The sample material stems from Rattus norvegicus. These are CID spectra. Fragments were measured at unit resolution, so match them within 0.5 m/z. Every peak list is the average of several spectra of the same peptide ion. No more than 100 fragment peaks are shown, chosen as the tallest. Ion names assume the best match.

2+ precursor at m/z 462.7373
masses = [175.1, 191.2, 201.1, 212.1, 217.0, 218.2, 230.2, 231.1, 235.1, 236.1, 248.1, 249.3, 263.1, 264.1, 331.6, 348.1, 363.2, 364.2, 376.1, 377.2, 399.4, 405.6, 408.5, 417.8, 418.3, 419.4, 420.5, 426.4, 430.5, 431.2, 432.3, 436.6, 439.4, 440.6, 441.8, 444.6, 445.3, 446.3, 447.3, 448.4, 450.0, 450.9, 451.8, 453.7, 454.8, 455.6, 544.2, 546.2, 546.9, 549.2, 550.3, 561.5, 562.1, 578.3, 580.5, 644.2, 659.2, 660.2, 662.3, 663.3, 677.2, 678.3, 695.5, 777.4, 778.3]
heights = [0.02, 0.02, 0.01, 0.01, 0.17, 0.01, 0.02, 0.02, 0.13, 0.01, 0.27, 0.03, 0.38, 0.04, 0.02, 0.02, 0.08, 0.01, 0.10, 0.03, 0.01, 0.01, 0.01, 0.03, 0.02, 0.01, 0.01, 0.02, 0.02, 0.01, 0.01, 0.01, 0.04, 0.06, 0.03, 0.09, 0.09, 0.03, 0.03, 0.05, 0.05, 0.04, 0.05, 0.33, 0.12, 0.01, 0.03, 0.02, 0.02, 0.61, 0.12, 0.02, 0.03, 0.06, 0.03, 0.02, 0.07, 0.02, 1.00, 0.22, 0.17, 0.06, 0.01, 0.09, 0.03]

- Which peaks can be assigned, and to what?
  235.1,a2+
248.1,y2+
263.1,b2+
331.6,y6++
363.2,y3+
364.2,y3+ M+1
376.1,b3+
377.2,b3+ M+1
453.7,prec-H2O++
544.2,b5-H2O+
549.2,y5+
550.3,y5+ M+1
562.1,b5+
659.2,b6-H2O+
660.2,b6-H2O+ M+1
662.3,y6+
663.3,y6+ M+1
677.2,b6+
678.3,b6+ M+1
777.4,y7+
778.3,b7+

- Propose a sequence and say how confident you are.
  FDISVDTK
Reliability: firm

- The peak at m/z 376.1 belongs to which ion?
  Identity of m/z 376.1: b3+ - the first 3 residues (FDI), charge 1+.

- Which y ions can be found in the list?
  y2, y3, y5, y6 and y7.

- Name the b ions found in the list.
  b2, b3, b5, b6 and b7.